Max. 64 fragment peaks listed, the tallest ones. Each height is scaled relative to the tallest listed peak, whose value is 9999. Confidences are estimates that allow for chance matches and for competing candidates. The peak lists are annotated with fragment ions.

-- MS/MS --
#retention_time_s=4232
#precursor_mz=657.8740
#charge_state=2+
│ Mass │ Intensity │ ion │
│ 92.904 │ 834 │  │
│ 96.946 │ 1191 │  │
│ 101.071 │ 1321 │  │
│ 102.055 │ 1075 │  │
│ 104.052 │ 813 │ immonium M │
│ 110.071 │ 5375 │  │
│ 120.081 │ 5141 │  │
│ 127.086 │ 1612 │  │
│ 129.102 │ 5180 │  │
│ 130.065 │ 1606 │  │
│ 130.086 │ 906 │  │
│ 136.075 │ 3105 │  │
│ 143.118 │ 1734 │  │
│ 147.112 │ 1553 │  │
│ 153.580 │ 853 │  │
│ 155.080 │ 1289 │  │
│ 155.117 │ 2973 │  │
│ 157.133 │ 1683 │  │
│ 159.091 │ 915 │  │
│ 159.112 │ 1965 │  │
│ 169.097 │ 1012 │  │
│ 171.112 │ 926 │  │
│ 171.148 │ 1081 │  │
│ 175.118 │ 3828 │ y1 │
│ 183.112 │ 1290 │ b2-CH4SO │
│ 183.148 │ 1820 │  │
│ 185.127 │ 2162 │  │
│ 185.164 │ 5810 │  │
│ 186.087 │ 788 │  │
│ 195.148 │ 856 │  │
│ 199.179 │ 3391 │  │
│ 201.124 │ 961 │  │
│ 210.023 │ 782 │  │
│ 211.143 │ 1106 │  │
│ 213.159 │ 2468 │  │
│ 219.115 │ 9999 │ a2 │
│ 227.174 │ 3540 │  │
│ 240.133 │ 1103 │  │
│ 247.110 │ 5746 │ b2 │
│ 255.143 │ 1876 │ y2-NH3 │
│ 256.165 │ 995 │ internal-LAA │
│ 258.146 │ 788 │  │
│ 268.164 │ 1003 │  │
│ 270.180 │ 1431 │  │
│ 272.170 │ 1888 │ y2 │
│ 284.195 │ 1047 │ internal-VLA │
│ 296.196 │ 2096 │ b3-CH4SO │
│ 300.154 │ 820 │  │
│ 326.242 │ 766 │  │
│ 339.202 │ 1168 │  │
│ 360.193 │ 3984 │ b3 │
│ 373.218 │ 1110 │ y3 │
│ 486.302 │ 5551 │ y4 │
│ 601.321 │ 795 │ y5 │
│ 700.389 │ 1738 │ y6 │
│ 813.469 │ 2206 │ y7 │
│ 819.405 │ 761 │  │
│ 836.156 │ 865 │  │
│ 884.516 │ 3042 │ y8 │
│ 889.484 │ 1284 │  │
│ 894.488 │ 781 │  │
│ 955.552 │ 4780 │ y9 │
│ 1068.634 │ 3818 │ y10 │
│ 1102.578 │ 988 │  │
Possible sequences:
#1 M[Oxidation]VLAAIVDITPR - 99%
Molecular formula: C58H103N15O17S
Mass error: -3.2 ppm
Matched intensity: 42%
Cleavages seen: 10 of 11
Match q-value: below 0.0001

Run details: Biological source: Nitrospira moscoviensis. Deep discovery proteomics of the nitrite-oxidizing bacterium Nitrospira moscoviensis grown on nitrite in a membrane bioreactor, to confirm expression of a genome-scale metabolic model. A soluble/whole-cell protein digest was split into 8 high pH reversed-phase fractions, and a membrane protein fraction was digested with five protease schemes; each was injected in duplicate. The sample: run type: fraction series; strain: M-1; genome: NZ_CP011801.1; material: cells; medium: NOB mineral salts medium with nitrite; setting: membrane bioreactor, steady state; extract: soluble protein fraction, high pH reversed-phase fractionated; fraction: high pH fraction 6. Peptides were generated by digestion with trypsin. Data acquired on Q Exactive.